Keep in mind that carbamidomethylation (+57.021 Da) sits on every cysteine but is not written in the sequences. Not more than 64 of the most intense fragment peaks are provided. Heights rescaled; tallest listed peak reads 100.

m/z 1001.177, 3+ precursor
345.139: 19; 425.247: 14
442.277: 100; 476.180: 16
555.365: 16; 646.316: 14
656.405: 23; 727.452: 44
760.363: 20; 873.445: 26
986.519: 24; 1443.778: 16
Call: SDAAMIAIENSIEGGVSTTQDALATLPGLR (confidence 0.60)
Ions assigned:
442.277 → y4
555.365 → y5
656.405 → y6
727.452 → y7
1443.778 → y14
345.139 → b4
476.180 → b5
425.247 → y4-NH3

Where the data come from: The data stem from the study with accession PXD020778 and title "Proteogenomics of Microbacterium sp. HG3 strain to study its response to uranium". Source species: Microbacterium sp. Sample details: strain: HG3. Proteins were proteolysed with trypsin. The instrument was Q Exactive HF.